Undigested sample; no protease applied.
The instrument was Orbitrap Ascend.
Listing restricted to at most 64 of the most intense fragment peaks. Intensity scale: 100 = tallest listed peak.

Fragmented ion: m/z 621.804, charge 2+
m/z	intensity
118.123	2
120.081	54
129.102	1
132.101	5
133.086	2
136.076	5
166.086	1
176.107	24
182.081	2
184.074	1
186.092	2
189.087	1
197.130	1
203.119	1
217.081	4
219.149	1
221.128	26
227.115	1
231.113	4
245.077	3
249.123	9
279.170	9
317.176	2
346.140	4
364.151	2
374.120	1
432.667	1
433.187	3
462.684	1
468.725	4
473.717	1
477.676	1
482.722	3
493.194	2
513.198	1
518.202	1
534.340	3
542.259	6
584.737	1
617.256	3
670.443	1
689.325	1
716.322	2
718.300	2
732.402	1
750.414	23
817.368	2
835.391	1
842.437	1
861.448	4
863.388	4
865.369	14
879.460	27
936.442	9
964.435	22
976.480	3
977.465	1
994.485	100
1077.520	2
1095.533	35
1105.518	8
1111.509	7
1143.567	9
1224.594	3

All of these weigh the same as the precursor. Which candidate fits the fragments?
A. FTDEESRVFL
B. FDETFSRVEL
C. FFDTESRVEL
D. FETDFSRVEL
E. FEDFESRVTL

Candidate A, FTDEESRVFL. Matched b and y ions per candidate: 15 for A, 5 for B, 4 for C, 5 for D and 3 for E.

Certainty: near certain, 99%
Peak labels: F immonium = 120.081, y1 = 132.101, int. TD-CO = 189.087, int. TD = 217.081, a2 = 221.128, b2-H2O = 231.113, int. DE = 245.077, b2 = 249.123, y2 = 279.170, b3-H2O = 346.140, b3 = 364.151, int. DEE = 374.120, b7 2+ = 433.187, b8-H2O 2+ = 473.717, b8 2+ = 482.722, b4 = 493.194, y4 = 534.340, y6-H2O = 732.402, y6 = 750.414, y7-H2O = 861.448, b7 = 865.369, y7 = 879.460, a8 = 936.442, b8 = 964.435, y8-H2O = 976.480, y8-NH3 = 977.465, y8 = 994.485, y9-H2O = 1077.520, y9 = 1095.533, b9 = 1111.509